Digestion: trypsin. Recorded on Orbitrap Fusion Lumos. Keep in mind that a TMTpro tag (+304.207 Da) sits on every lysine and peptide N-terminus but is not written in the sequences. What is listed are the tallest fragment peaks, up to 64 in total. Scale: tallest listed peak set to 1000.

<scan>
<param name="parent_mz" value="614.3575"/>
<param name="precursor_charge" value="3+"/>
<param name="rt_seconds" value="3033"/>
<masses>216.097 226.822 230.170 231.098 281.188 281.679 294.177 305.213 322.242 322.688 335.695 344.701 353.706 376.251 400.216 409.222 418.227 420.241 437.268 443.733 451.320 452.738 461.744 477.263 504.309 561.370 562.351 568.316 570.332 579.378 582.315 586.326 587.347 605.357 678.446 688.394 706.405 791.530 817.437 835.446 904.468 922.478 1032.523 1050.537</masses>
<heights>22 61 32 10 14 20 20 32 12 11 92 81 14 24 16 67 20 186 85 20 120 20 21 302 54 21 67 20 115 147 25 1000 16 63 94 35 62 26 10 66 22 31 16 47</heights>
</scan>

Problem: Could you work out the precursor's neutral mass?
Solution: 1840.051 Da, where the mass equals 3 times (m/z − 1.00728).

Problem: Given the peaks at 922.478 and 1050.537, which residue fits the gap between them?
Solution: The gap is 128.059, which matches glutamine (Q), residue mass 128.059.

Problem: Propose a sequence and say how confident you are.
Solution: AQTTESQLVQK - 99%

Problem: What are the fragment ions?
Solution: {"y2": 579.38, "y1": 451.32, "y3": 678.45, "y2-NH3": 562.35, "b5": 835.45, "b3": 605.36, "b4": 706.41, "b2": 504.31, "b7": 1050.54, "b4-H2O": 688.39, "whole tag": 305.21, "b6": 922.48, "y4": 791.53, "b1": 376.25, "b6-H2O": 904.47, "y2-H2O": 561.37, "y2-NH3^2": 281.68, "b7-H2O": 1032.52, "b3-H2O": 587.35, "b5-H2O": 817.44}